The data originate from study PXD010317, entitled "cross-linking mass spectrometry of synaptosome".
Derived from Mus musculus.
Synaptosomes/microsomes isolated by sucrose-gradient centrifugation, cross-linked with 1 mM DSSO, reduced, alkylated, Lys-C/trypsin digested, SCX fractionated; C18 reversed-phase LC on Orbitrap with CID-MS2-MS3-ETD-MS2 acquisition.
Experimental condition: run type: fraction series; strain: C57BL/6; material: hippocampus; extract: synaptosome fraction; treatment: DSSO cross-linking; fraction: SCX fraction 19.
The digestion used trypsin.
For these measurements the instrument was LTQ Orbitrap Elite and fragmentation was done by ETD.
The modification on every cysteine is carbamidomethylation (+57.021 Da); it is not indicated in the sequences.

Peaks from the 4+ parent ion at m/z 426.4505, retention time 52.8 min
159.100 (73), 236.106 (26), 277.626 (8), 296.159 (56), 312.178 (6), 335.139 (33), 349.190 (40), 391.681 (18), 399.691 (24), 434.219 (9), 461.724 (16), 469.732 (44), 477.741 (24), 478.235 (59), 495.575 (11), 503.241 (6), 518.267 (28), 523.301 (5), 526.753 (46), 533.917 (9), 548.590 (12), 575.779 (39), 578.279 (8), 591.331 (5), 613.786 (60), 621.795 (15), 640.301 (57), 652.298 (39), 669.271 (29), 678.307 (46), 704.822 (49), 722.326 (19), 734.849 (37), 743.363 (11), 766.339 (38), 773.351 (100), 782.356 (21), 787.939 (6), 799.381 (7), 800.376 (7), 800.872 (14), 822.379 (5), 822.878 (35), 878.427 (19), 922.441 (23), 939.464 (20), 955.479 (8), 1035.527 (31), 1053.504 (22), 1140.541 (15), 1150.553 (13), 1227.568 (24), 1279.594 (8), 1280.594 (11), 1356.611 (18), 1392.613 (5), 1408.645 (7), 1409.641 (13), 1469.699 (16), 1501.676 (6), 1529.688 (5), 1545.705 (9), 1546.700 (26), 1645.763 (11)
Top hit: SMLESSNRLDEEHR
Assignment confidence: very high
Monoisotopic mass: 1701.7740 Da; Mass error: -0.7 ppm; Cleavages seen: 12 of 13; Precursor neutral mass: 1701.773 Da; Residues the ladder does not order: none
Annotation: 312.18 is y2+ | 159.10 is z1+ | 296.16 is z2+ | 277.63 is z4++ | 669.27 is z5+ | 335.14 is z5++ | 782.36 is z6+ | 391.68 is z6++ | 469.73 is z7++ | 526.75 is z8++ | 613.79 is z10++ | 678.31 is z11++ | 734.85 is z12++ | 800.38 is z13++ | 533.92 is z13+++ | 236.11 is c2+ | 349.19 is c3+ | 478.24 is c4+ | 652.30 is c6+ | 766.34 is c7+ | 922.44 is c8+ | 461.72 is c8++ | 1035.53 is c9+ | 518.27 is c9++ | 1150.55 is c10+ | 575.78 is c10++ | 1279.59 is c11+ | 640.30 is c11++ | 1408.65 is c12+ | 704.82 is c12++ | 1545.71 is c13+ | 773.35 is c13++ | 939.46 is z7+H+ | 1053.50 is z8+H+ | 1140.54 is z9+H+ | 1227.57 is z10+H+ | 1356.61 is z11+H+ | 1469.70 is z12+H+ | 1280.59 is c11+ iso1